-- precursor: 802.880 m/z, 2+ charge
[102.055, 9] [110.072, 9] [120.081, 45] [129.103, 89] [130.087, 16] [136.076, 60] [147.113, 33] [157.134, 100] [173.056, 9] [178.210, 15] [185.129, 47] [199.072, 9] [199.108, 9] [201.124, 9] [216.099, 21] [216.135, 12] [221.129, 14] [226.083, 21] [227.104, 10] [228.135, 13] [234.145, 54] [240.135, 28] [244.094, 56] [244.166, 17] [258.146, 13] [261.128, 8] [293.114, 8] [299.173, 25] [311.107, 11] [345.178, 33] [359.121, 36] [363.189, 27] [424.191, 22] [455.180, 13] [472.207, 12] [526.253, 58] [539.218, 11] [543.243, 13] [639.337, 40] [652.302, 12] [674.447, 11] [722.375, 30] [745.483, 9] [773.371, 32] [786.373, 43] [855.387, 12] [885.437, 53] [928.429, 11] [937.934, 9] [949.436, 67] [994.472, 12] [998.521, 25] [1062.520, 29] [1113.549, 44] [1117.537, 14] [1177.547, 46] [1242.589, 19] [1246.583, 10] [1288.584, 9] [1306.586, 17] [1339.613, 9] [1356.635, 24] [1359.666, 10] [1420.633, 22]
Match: ALNEDLYM(ox)LYESK
Estimated confidence: confident, 99%
Modifications: oxidation on M8 | Bond coverage: 11 of 12 | Precursor neutral mass: 1603.745 Da | Residues whose order the peaks leave open: A1-L2
Fragment matches:
[102.055, 9][immonium E] [110.072, 9][none] [120.081, 45][none] [129.103, 89][y1-H2O] [130.087, 16][y1-NH3] [136.076, 60][immonium Y] [147.113, 33][y1] [157.134, 100][a2] [173.056, 9][none] [178.210, 15][none] [185.129, 47][b2] [199.072, 9][none] [199.108, 9][none] [201.124, 9][none] [216.099, 21][int NE-CO] [216.135, 12][y2-H2O] [221.129, 14][none] [226.083, 21][int NE-H2O] [227.104, 10][none] [228.135, 13][int LN] [234.145, 54][y2] [240.135, 28][none] [244.094, 56][int NE] [244.166, 17][none] [258.146, 13][none] [261.128, 8][int M(ox)L] [293.114, 8][int YE] [299.173, 25][b3] [311.107, 11][int YM(ox)] [345.178, 33][y3-H2O] [359.121, 36][int NED] [363.189, 27][y3] [424.191, 22][int LYM(ox)] [455.180, 13][none] [472.207, 12][int LNED] [526.253, 58][y4] [539.218, 11][int DLYM(ox)] [543.243, 13][b5] [639.337, 40][y5] [652.302, 12][none] [674.447, 11][none] [722.375, 30][y6-CH4SO] [745.483, 9][none] [773.371, 32][none] [786.373, 43][y6] [855.387, 12][none] [885.437, 53][y7-CH4SO] [928.429, 11][none] [937.934, 9][none] [949.436, 67][y7] [994.472, 12][none] [998.521, 25][y8-CH4SO] [1062.520, 29][y8] [1113.549, 44][y9-CH4SO] [1117.537, 14][none] [1177.547, 46][y9] [1242.589, 19][y10-CH4SO] [1246.583, 10][none] [1288.584, 9][y10-H2O] [1306.586, 17][y10] [1339.613, 9][none] [1356.635, 24][y11-CH4SO] [1359.666, 10][none] [1420.633, 22][y11]

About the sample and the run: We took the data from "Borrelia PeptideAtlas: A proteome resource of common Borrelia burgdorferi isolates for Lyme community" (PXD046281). Sample organism: Borreliella burgdorferi. The sample: run type: fraction series; strain: B31-5A4; extract: total proteome, high pH reversed-phase fractionation; fraction: fraction 14.